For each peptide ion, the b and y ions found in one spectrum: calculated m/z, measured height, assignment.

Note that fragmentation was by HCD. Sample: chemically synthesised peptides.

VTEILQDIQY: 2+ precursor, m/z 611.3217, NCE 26
```
(182.0812 | 100) <y1>
(201.1234 | 27) <b2>
(310.1397 | 55) <y2>
(330.1660 | 27) <b3>
(423.2238 | 4) <y3>
(443.2500 | 41) <b4>
(538.2507 | 9) <y4>
(556.3341 | 30) <b5>
(684.3926 | 29) <b6>
(779.3934 | 11) <y6>
(799.4196 | 96) <b7>
(892.4775 | 3) <y7>
(912.5037 | 32) <b8>
(1040.5623 | 14) <b9>
```

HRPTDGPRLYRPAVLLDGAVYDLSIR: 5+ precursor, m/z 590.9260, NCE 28
```
(175.1190 | 2) <y1>
(244.6632 | 1) <y4^2>
(288.2030 | 2) <y2>
(294.1673 | 1) <b2>
(302.1767 | 1) <y5^2>
(375.2350 | 14) <y3>
(383.7083 | 8) <y6^2>
(433.2425 | 1) <y7^2>
(488.3191 | 21) <y4>
(577.3251 | 3) <b15^3>
(603.3461 | 33) <y5>
(607.2947 | 9) <b5>
(611.3273 | 1) <y11^2>
(615.0198 | 2) <b16^3>
(653.3621 | 10) <b17^3>
(672.3693 | 30) <b18^3>
(696.0483 | 100) <b19^3>
(729.0712 | 62) <b20^3>
(730.7513 | 1) <y19^3>
(766.4094 | 34) <y6>
(783.4256 | 3) <b21^3>
(821.7679 | 6) <b22^3>
(865.4778 | 2) <y7>
(865.4841 | 2) <b15^2>
(936.5149 | 1) <y8>
(1043.5688 | 1) <b19^2>
```

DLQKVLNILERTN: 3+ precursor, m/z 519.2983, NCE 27
```
(133.0608 | 2) <y1>
(229.1183 | 13) <b2>
(234.1084 | 1) <y2>
(260.1297 | 1) <y4^2>
(292.6738 | 1) <b5^2>
(316.6718 | 14) <y5^2>
(349.2158 | 1) <b6^2>
(357.1768 | 4) <b3>
(373.2138 | 4) <y6^2>
(390.2096 | 9) <y3>
(406.2372 | 10) <b7^2>
(430.2352 | 1) <y7^2>
(462.7793 | 6) <b8^2>
(485.2718 | 2) <b4>
(486.7773 | 1) <y8^2>
(519.2521 | 100) <y4>
(584.3402 | 11) <b5>
(600.3589 | 12) <y10^2>
(632.3362 | 81) <y5>
(661.8932 | 1) <b11^2>
(664.3882 | 27) <y11^2>
(697.4243 | 11) <b6>
(712.4170 | 2) <b12^2>
(720.9303 | 1) <y12^2>
(745.4203 | 13) <y6>
(811.4672 | 39) <b7>
(859.4632 | 7) <y7>
(924.5513 | 16) <b8>
(972.5472 | 2) <y8>
(1071.6157 | 2) <y9>
```